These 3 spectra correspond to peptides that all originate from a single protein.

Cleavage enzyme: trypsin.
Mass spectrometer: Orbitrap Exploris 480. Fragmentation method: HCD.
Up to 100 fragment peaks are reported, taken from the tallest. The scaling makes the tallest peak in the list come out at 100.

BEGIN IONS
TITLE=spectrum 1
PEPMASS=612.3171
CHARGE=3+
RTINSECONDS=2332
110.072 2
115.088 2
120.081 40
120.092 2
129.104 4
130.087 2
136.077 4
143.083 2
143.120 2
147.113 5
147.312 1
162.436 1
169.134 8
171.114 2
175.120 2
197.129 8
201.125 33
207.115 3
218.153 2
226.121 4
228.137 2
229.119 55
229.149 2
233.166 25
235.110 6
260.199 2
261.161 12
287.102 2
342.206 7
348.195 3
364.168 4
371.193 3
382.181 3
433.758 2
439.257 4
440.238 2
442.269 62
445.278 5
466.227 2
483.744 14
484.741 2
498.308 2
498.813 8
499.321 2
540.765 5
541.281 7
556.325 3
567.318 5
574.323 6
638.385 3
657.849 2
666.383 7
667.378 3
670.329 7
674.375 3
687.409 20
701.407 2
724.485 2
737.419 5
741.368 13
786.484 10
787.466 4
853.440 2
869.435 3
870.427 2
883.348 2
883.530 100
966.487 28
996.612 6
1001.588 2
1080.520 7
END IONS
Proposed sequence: FLFSFLNPQAETGHAR
Confidence in the match: confident
What each peak is: 110.072 is imm. H | 120.081 is imm. F | 175.120 is y1 | 233.166 is a2 | 261.161 is b2 | 348.195 is int(LFS) | 364.168 is int(FSF-H2O) | 382.181 is int(FSF) | 440.238 is y4 | 483.744 is y9 2+ | 540.765 is y10 2+ | 541.281 is y5 | 670.329 is y6 | 741.368 is y7 | 869.435 is y8 | 966.487 is y9 | 1080.520 is y10
Another precursor seems to contribute: DLLPVLEQVAK (2+), giving 147.113 is y1 | 218.153 is y2 | 229.119 is b2 | 342.206 is b3 | 439.257 is b4 | 445.278 is y4 | 574.323 is y5 | 687.409 is y6 | 883.530 is y8 | 996.612 is y9

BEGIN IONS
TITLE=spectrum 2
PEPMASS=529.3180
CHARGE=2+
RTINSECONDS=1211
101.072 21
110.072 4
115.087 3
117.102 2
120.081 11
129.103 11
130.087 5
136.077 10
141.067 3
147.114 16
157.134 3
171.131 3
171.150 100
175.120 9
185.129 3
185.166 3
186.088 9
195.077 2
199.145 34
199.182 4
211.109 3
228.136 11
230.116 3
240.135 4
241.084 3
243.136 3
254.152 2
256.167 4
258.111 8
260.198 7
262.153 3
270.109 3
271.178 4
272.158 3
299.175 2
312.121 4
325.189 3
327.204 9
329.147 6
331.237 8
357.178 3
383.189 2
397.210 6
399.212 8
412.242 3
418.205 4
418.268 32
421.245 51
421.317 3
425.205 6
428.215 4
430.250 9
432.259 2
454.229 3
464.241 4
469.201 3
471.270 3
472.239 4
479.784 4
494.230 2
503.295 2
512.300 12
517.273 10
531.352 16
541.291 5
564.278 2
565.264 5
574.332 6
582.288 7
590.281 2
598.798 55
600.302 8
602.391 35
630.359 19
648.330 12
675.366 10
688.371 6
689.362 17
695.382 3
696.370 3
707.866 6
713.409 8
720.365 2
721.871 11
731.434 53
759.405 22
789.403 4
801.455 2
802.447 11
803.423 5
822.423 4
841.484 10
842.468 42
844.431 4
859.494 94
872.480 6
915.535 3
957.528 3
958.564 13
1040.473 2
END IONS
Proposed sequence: VVQEALSAIK
Confidence in the match: confident
What each peak is: 101.072 is imm. Q | 129.103 is y1-H2O | 130.087 is y1-NH3 | 147.114 is y1 | 157.134 is int(AL-CO) | 171.150 is a2 | 185.129 is int(AL) | 199.145 is b2 | 228.136 is int(VQ) | 230.116 is int(QE-CO) | 258.111 is int(QE) | 260.198 is y2 | 327.204 is b3 | 329.147 is int(QEA) | 331.237 is y3 | 357.178 is int(VQE) | 418.268 is y4 | 421.245 is y8-H2O 2+ | 428.215 is int(VQEA) | 430.250 is y8 2+ | 471.270 is y9-NH3 2+ | 479.784 is y9 2+ | 531.352 is y5 | 602.391 is y6 | 731.434 is y7 | 841.484 is y8-H2O | 842.468 is y8-NH3 | 859.494 is y8 | 958.564 is y9
Another precursor seems to contribute: AAIIDAAVASR (2+), giving 175.120 is y1 | 256.167 is b3 | 262.153 is y2 | 432.259 is y4 | 503.295 is y5 | 574.332 is y6 | 689.362 is y7 | 802.447 is y8 | 915.535 is y9

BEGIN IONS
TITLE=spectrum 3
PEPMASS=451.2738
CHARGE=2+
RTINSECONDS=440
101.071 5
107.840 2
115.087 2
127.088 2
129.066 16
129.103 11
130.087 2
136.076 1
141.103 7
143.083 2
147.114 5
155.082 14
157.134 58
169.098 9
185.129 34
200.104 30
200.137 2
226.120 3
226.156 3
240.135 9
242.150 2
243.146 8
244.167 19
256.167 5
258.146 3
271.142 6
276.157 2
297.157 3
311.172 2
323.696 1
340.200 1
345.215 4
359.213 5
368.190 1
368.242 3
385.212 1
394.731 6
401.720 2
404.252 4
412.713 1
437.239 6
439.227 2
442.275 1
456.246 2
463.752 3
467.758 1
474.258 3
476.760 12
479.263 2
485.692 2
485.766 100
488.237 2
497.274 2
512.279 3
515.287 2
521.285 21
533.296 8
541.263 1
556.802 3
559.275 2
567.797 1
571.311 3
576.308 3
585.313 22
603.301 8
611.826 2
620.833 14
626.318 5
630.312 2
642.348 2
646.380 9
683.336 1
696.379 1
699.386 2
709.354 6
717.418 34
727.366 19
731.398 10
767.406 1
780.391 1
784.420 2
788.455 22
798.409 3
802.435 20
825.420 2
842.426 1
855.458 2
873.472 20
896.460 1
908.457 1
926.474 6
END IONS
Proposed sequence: LAALEKEK
Confidence in the match: confident
What each peak is: 129.103 is y1-H2O | 130.087 is y1-NH3 | 147.114 is y1 | 157.134 is a2 | 185.129 is b2 | 256.167 is b3 | 258.146 is y2-H2O | 276.157 is y2 | 323.696 is y5 2+ | 359.213 is y6 2+ | 385.212 is int(AALE) | 394.731 is y7 2+ | 404.252 is y3 | 515.287 is y4-H2O | 533.296 is y4 | 646.380 is y5 | 717.418 is y6 | 788.455 is y7
Another precursor seems to contribute: LAGAAPAAKEETPK (3+), giving 242.150 is b3 | 244.167 is y2 | 345.215 is y3 | 474.258 is y4 | 603.301 is y5 | 731.398 is y6 | 802.435 is y7 | 873.472 is y8

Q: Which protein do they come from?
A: Radical SAM protein (C3Y92_18790, A0A4V0YRB0, Solidesulfovibrio carbinolicus).

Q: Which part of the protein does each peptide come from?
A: LAALEKEK (29-36), FLFSFLNPQAETGHAR (37-52), VVQEALSAIK (193-202).

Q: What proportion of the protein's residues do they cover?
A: Coverage: 34 of 404 residues, 8%.